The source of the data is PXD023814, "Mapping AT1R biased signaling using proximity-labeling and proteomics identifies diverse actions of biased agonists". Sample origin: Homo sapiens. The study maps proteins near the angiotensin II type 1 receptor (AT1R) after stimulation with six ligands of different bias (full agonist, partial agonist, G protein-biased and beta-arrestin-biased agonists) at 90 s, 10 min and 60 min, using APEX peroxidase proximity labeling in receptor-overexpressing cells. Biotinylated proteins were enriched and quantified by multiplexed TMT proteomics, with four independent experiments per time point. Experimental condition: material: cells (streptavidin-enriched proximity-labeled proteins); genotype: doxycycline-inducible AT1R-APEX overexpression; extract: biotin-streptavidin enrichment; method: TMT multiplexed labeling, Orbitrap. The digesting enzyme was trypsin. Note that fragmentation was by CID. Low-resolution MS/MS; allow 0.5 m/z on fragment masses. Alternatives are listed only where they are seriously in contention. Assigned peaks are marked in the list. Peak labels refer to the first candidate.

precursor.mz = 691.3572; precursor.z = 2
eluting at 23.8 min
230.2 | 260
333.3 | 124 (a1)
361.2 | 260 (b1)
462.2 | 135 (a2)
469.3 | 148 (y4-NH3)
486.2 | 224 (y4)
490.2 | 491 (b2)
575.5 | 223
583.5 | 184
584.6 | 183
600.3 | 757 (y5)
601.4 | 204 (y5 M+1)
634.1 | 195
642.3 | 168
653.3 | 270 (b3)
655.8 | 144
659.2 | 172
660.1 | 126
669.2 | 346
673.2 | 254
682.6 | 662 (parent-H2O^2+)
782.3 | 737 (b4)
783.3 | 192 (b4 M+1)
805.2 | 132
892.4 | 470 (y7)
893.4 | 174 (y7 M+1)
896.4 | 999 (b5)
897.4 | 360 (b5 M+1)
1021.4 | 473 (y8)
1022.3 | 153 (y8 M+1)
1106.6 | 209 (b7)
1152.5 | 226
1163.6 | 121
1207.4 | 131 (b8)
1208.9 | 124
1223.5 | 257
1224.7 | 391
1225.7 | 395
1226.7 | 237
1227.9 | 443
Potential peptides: {"[+229.1629]-MEYENPITR": 0.99}
Theoretical neutral mass: 1380.6910 Da
Intensity explained: 61%
Bonds covered: 7 of 8
Protein match: DNA excision repair protein ERCC-6-like (ERCC6L, Q2NKX8)
Residues: 288-296
Measured neutral mass: 1380.700 Da
Residues whose order the peaks leave open: P6-I7